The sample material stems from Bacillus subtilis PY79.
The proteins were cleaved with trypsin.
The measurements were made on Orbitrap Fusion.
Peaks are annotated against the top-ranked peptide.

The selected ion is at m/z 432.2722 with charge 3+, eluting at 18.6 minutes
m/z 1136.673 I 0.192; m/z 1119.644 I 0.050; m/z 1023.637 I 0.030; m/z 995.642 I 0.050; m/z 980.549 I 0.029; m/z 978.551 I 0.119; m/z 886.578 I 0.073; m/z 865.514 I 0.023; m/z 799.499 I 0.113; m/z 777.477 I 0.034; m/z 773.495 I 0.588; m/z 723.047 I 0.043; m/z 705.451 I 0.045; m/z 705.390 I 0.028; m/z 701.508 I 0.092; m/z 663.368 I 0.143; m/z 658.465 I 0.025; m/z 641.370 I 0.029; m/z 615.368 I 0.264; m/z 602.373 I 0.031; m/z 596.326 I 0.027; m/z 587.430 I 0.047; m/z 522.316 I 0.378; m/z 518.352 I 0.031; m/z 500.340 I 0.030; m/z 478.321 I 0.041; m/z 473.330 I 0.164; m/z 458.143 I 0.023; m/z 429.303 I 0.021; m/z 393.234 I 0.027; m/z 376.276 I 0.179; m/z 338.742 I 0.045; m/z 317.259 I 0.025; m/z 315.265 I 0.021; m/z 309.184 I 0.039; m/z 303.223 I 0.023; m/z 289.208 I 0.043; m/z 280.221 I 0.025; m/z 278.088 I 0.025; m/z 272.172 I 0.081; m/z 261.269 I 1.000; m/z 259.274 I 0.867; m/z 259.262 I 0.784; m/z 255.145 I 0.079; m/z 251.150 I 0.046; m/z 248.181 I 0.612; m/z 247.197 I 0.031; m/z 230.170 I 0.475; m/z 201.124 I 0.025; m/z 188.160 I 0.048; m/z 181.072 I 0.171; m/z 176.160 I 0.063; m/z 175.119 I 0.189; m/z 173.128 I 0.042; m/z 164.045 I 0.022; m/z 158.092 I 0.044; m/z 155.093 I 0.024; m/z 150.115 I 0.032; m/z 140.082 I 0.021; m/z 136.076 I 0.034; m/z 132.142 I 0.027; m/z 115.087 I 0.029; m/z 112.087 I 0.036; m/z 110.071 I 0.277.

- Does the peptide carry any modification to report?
  Yes. On the peptide: a TMT 6/10/11-plex tag on the N-terminus and a TMT 6/10/11-plex tag on K1.

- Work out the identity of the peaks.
  y1 +R 175.119 | y2 +P 272.172 | y4 +LH 522.316 | b1 +(+229.16)-K(+229.16) 587.430 | b2 +A 658.465 | b3 +D 773.495 | b4 +L 886.578 | b5 +H 1023.637 | y1-NH3 158.092 | y2-NH3 255.145 | a5 995.642 | imm. H 110.071 | imm. R-NH3 112.087 | cleaved tag 230.170

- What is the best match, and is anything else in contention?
  1) (+229.16)-K(+229.16)ADLHPR - near certain

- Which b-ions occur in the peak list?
  b1, b2, b3, b4 and b5.

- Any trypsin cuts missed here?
  Missed cleavage count: 1; located after K1.

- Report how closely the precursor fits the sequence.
  Calc. m/z 432.2714, error +1.9 ppm.